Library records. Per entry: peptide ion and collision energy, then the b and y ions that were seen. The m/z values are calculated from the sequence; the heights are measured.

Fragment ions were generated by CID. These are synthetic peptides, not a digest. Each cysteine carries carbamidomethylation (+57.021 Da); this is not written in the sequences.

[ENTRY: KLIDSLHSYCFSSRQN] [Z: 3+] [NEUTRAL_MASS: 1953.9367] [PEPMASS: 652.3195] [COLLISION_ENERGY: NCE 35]
m/z  rel. int.  assignment
913.928  999  y15++
857.386  730  y14++
738.353  253  y6+
743.331  243  y12++
898.384  237  y7+
591.284  204  y5+
847.920  186  b14++
609.303  143  b10++
800.844  127  y13++
1148.479  115  y9+
682.837  106  b11++
807.472  102  b7+
404.240  94  b7++
504.252  88  y4+
1061.447  87  y8+
470.297  80  b4+
447.756  77  b8++
726.353  73  b12++
670.413  70  b6+
529.287  62  b9++
911.949  54  b15++
574.743  53  y9++
449.695  35  y7++
894.504  34  b8+
557.329  30  b5+
417.220  27  y3+
699.815  25  y11++
355.270  24  b3+
1057.568  23  b9+
242.186  20  b2+
531.227  17  y8++
1285.538  17  y10+
769.869  11  b13++
369.680  9  y6++
261.119  9  y2+
1217.598  6  b10+
296.146  5  y5++
209.114  2  y3++
279.168  2  b5++
1398.622  1  y11+
1485.654  1  y12+
1364.667  1  b11+
1600.681  1  y13+
1451.699  1  b12+
1538.731  1  b13+
//

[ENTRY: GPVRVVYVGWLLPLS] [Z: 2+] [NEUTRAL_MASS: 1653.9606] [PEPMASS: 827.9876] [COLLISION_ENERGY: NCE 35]
m/z  rel. int.  assignment
1339.788  999  b12+
775.466  607  b14++
316.187  436  y3+
870.520  378  b8+
670.398  318  b12++
785.456  282  y7+
1226.704  280  b11+
718.924  276  b13++
771.451  224  b7+
429.271  157  y4+
608.388  138  b6+
1113.620  118  b10+
613.856  113  b11++
1047.587  86  y9+
884.524  66  y8+
701.416  64  y12++
542.355  37  y5+
927.541  36  b9+
728.434  32  y6+
410.251  27  b4+
557.314  23  b10++
1146.656  14  y10+
1245.724  13  y11+
509.319  8  b5+
750.951  7  y13++
1436.841  6  b13+
1401.825  5  y12+
435.763  5  b8++
386.229  4  b7++
464.274  2  b9++
//

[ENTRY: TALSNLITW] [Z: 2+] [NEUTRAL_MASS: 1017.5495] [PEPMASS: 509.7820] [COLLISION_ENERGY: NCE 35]
m/z  rel. int.  assignment
306.145  999  y2+
713.419  721  b7+
814.467  642  b8+
600.335  497  b6+
419.229  453  y3+
205.097  407  y1+
487.251  309  b5+
532.313  126  y4+
733.388  70  y6+
286.176  46  b3+
846.472  41  y7+
373.208  39  b4+
173.092  34  b2+
646.356  4  y5+
//

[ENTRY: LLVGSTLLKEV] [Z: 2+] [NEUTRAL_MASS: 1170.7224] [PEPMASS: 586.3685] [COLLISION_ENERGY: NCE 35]
m/z  rel. int.  assignment
527.829  999  b10++
945.562  605  y9+
925.608  457  b9+
846.493  434  y8+
375.224  404  y3+
797.513  399  b8+
1054.651  349  b10+
227.175  322  b2+
473.284  251  y9++
488.308  169  y4+
684.429  139  b7+
247.129  128  y2+
326.244  116  b3+
702.440  83  y6+
789.472  77  y7+
571.345  72  b6+
463.308  70  b9++
601.392  60  y5+
470.297  52  b5+
383.265  33  b4+
1058.646  22  y10+
529.826  15  y10++
301.200  1  y5++
//

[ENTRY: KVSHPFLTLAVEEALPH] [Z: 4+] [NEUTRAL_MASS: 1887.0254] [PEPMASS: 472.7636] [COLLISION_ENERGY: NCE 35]
m/z  rel. int.  assignment
547.821  999  b10++
597.356  915  b11++
484.601  415  b13+++
441.587  403  b12+++
508.280  403  b14+++
661.877  379  b12++
437.251  317  y4+
398.573  265  b11+++
566.293  262  y5+
366.214  185  y3+
348.172  159  y6++
695.336  145  y6+
253.130  141  y2+
341.871  125  b9+++
726.398  114  b13++
397.706  107  y7++
512.303  91  b9++
545.975  83  b15+++
452.262  77  b4+
587.317  61  y16+++
228.171  58  b2+
433.224  57  y8++
578.326  55  b16+++
696.383  45  b6+
283.650  42  y5++
156.077  36  y1+
596.832  28  y11++
365.550  25  b10+++
219.129  23  y4++
761.917  22  b14++
818.459  22  b15++
554.295  20  y15+++
315.203  17  b3+
405.237  14  b7++
525.284  14  y14+++
275.161  13  b5++
540.290  10  y10++
787.422  8  y14++
304.176  8  b8+++
489.766  7  y9++
670.366  7  y12++
794.404  5  y7+
809.467  2  b7+
158.105  1  b3++
910.515  1  b8+
1094.636  1  b10+
865.441  1  y8+
151.425  1  b4+++
1023.599  1  b9+
//

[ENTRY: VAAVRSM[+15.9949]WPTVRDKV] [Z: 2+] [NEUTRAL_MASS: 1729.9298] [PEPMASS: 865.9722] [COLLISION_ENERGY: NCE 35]
m/z  rel. int.  assignment
743.385  999  b13++
807.433  722  b14++
816.438  233  y14++
731.387  133  b7+
685.872  82  b12++
584.352  61  b6+
814.478  57  y7+
917.466  44  b8+
1000.557  43  y8+
497.319  32  b5+
745.401  31  y12++
617.816  30  y10++
616.378  29  y5+
1214.635  28  b11+
1234.625  19  y10+
1115.567  17  b10+
717.425  17  y6+
1014.519  17  b9+
517.309  15  y4+
361.208  13  y3+
1147.593  12  y9+
341.218  10  b4+
459.237  4  b8++
574.300  3  y9++
//

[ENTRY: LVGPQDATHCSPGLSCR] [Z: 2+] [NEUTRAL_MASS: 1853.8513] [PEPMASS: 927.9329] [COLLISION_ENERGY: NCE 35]
m/z  rel. int.  assignment
821.857  999  y15++
689.340  384  y6+
1245.546  315  y11+
793.346  299  y14++
776.372  284  y7+
1073.462  283  y9+
936.403  273  y8+
1174.509  266  y10+
1166.526  262  b11+
919.463  190  b9+
1079.494  174  b10+
1360.573  121  y12+
871.391  91  y16++
422.182  74  y3+
1433.684  54  b14+
592.287  47  y5+
610.320  33  b6+
717.346  32  b14++
782.404  29  b8+
335.150  27  y2+
1520.716  25  b15+
680.790  25  y12++
623.277  22  y11++
1642.706  21  y15+
495.293  20  b5+
535.266  19  y4+
537.234  19  y9++
1488.632  16  y13+
681.357  15  b7+
744.820  13  y13++
583.767  13  b11++
587.758  11  y10++
660.804  10  b13++
1263.579  10  b12+
1680.747  10  b16+
1585.685  9  y14+
460.235  8  b9++
632.293  8  b12++
367.234  6  b4+
1320.600  6  b13+
468.705  3  y8++
540.251  3  b10++
1741.774  1  y16+
//

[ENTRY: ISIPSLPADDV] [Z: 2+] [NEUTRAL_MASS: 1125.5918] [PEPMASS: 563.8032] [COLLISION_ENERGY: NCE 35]
m/z  rel. int.  assignment
516.230  999  y5+
611.376  719  b6+
813.399  288  y8+
708.429  93  b7+
629.314  74  y6+
201.123  58  b2+
314.207  57  b3+
894.493  52  b9+
779.466  50  b8+
1009.520  41  b10+
233.113  39  y2+
926.483  38  y9+
716.346  37  y7+
348.140  32  y3+
419.177  32  y4+
411.260  27  b4+
1013.515  16  y10+
//

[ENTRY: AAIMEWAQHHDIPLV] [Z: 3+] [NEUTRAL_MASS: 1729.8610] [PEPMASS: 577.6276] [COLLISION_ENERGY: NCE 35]
m/z  rel. int.  assignment
807.398  999  b14++
702.328  249  b6+
702.330  249  b12++
750.856  42  b13++
794.901  30  y13++
328.223  29  y3+
519.745  25  b9++
738.359  18  y12++
556.334  18  y5+
515.277  4  y9++
231.170  4  y2+
672.838  3  y11++
516.249  3  b5+
645.788  3  b11++
773.365  2  b7+
441.307  2  y4+
830.419  2  y14++
830.452  2  y7+
256.166  1  b3+
1038.483  1  b9+
693.393  1  y6+
415.730  1  y7++
608.317  1  y10++
588.274  1  b10++
387.206  1  b4+
901.424  1  b8+
347.200  1  y6++
1403.652  1  b12+
1290.568  1  b11+
958.510  1  y8+
//

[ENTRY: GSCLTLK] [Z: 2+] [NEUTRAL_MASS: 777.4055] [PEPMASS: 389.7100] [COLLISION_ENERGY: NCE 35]
m/z  rel. int.  assignment
634.359  999  y5+
317.683  749  y5++
361.199  696  y6++
361.245  696  y3+
474.329  503  y4+
145.061  224  b2+
632.307  168  b6+
260.197  164  y2+
418.175  161  b4+
147.113  140  y1+
305.091  132  b3+
519.223  111  b5+
721.391  2  y6+
//

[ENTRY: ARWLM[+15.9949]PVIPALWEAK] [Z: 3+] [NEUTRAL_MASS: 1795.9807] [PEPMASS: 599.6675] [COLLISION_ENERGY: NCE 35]
m/z  rel. int.  assignment
492.278  999  b8++
814.446  570  y7+
407.727  306  y7++
435.736  231  b7++
927.530  155  y8+
562.329  143  y10++
983.549  107  b8+
674.344  91  b5+
337.676  40  b5++
870.465  39  b7+
632.865  35  b11++
464.269  28  y8++
533.272  21  y4+
1123.651  20  y10+
527.309  18  b4+
646.356  16  y5+
386.202  14  b6++
323.682  11  y5++
725.905  11  b12++
540.805  10  b9++
347.193  10  y3+
717.393  9  y6+
576.323  9  b10++
825.945  8  b14++
218.150  6  y2+
863.479  5  y14++
785.429  4  y13++
635.847  4  y11++
414.225  4  b3+
692.389  3  y12++
228.146  3  b2+
1026.598  2  y9+
359.200  2  y6++
264.158  1  b4++
267.140  1  y4++
771.397  1  b6+
207.616  1  b3++
1151.639  1  b10+
1080.602  1  b9+
//

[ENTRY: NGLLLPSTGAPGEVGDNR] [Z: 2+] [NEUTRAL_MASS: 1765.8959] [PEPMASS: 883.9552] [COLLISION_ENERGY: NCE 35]
m/z  rel. int.  assignment
1256.587  999  y13+
843.396  266  y8+
1369.671  124  y14+
511.324  115  b5+
924.515  105  b10+
971.454  91  y10+
685.339  79  y14++
398.240  70  b4+
285.156  52  b3+
628.797  51  y13++
914.433  35  y9+
796.456  33  b8+
1072.502  32  y11+
1482.755  32  y15+
741.881  29  y15++
560.279  28  y5+
1306.700  27  b14+
1207.632  23  b13+
853.478  22  b9+
461.210  21  y4+
1159.534  19  y12+
826.934  15  y17++
798.423  13  y16++
1478.749  12  b16+
289.162  11  y2+
695.409  8  b7+
608.377  7  b6+
746.343  7  y7+
1592.792  5  b17+
689.321  5  y6+
1021.568  4  b11+
1363.722  3  b15+
580.271  3  y12++
404.189  2  y3+
1078.589  2  b12+
//

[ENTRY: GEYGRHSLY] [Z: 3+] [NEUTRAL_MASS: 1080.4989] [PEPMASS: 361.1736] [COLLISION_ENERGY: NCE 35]
m/z  rel. int.  assignment
448.225  999  y7++
450.720  212  b8++
182.081  198  y1+
187.071  155  b2+
350.135  59  b3+
338.182  32  y5++
512.746  28  y8++
394.178  24  b7++
350.662  11  b6++
295.165  10  y2+
366.693  9  y6++
282.132  5  b5++
519.256  4  y4+
260.132  3  y4++
382.197  3  y3+
407.156  1  b4+
787.348  1  b7+
563.257  1  b5+
675.357  1  y5+
732.379  1  y6+
//

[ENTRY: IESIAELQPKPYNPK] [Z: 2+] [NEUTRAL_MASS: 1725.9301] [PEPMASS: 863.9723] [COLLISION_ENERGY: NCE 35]
m/z  rel. int.  assignment
843.472  999  y7+
742.909  310  y13++
618.325  290  y5+
1084.615  215  y9+
1484.811  174  y13+
1483.779  168  b13+
643.330  152  b6+
1213.658  126  y10+
642.851  108  y11++
884.472  104  b8+
1284.695  101  y11+
971.531  81  y8+
756.414  59  b7+
807.430  53  y14++
746.420  45  y6+
607.332  44  y10++
514.287  31  b5+
1369.736  31  b12+
699.393  30  y12++
330.166  29  b3+
358.208  29  y3+
555.314  24  b10++
1109.620  21  b10+
542.811  18  y9++
486.269  17  y8++
443.250  16  b4+
244.166  16  y2+
521.272  14  y4+
422.240  12  y7++
685.372  12  b12++
1397.779  7  y12+
981.525  4  b9+
1580.832  2  b14+
243.134  1  b2+
//